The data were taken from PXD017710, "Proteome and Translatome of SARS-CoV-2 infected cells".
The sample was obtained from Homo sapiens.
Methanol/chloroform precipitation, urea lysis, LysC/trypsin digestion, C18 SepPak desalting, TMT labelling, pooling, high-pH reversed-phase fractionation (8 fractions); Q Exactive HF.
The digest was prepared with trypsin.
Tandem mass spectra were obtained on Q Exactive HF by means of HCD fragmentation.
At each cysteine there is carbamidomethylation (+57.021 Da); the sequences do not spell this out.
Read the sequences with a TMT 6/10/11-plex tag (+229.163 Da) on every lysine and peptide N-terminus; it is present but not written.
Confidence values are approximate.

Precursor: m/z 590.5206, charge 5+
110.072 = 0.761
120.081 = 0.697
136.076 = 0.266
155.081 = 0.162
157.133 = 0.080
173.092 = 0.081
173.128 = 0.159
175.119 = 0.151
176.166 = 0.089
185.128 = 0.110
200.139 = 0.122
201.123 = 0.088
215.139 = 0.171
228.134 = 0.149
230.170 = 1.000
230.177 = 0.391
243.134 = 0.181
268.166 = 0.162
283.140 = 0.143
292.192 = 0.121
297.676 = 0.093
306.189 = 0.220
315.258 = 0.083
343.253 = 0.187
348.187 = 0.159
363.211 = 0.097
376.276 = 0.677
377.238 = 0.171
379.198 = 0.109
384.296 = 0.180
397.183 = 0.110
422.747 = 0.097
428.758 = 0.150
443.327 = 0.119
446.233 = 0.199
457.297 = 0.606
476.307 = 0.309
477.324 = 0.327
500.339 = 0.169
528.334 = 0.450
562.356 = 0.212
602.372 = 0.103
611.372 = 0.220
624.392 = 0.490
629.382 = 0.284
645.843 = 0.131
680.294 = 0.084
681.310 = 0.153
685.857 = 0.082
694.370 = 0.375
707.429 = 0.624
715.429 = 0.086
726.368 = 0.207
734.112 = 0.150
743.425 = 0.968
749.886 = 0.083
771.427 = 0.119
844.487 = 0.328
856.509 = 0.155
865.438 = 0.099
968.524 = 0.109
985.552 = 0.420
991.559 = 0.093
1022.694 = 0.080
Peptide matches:
1. LNATNIELATVQPGQNFHM[+15.9949]FTK (prob. 0.99)
Elemental formula: C126[13C]8H212N32[15N]2O38S
Theoretical neutral mass: 2947.5632 Da
Bond coverage: 12 of 21
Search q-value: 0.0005
Protein: Proteasome subunit alpha type-5 (PSMA5, P28066)
Protein positions: 210-231
Organism: Homo sapiens
Measured neutral mass: 2947.567 Da
Order not fixed by the main ion series: L8-Q12, P13-H18
Peak assignments:
110.072 = 0.761 "immonium H"
120.081 = 0.697 "immonium F"
136.076 = 0.266 "?"
155.081 = 0.162 "internal-PG"
157.133 = 0.080 "internal-LA-CO"
173.092 = 0.081 "internal-AT"
173.128 = 0.159 "internal-TV-CO"
175.119 = 0.151 "?"
176.166 = 0.089 "?"
185.128 = 0.110 "internal-LA"
200.139 = 0.122 "internal-NI-CO"
201.123 = 0.088 "internal-TV"
215.139 = 0.171 "internal-IE-CO"
228.134 = 0.149 "internal-NI"
230.170 = 1.000 "whole tag"
230.177 = 0.391 "?"
243.134 = 0.181 "internal-IE"
268.166 = 0.162 "?"
283.140 = 0.143 "internal-QPG"
292.192 = 0.121 "?"
297.676 = 0.093 "?"
306.189 = 0.220 "?"
315.258 = 0.083 "a1"
343.253 = 0.187 "b1"
348.187 = 0.159 "?"
363.211 = 0.097 "?"
376.276 = 0.677 "y1"
377.238 = 0.171 "?"
379.198 = 0.109 "?"
384.296 = 0.180 "?"
397.183 = 0.110 "internal-PGQN"
422.747 = 0.097 "?"
428.758 = 0.150 "?"
443.327 = 0.119 "?"
446.233 = 0.199 "y5-NH3++"
457.297 = 0.606 "b2"
476.307 = 0.309 "?"
477.324 = 0.327 "y2"
500.339 = 0.169 "a3"
528.334 = 0.450 "b3"
562.356 = 0.212 "?"
602.372 = 0.103 "?"
611.372 = 0.220 "b4-H2O"
624.392 = 0.490 "y3"
629.382 = 0.284 "b4"
645.843 = 0.131 "?"
680.294 = 0.084 "?"
681.310 = 0.153 "internal-PGQNFH"
685.857 = 0.082 "?"
694.370 = 0.375 "y10-CH4SO++"
707.429 = 0.624 "y4-CH4SO"
715.429 = 0.086 "a5"
726.368 = 0.207 "y10++"
734.112 = 0.150 "?"
743.425 = 0.968 "b5"
749.886 = 0.083 "?"
771.427 = 0.119 "y4"
844.487 = 0.328 "y5-CH4SO"
856.509 = 0.155 "b6"
865.438 = 0.099 "?"
968.524 = 0.109 "b7-NH3"
985.552 = 0.420 "b7"
991.559 = 0.093 "y6-CH4SO"
1022.694 = 0.080 "?"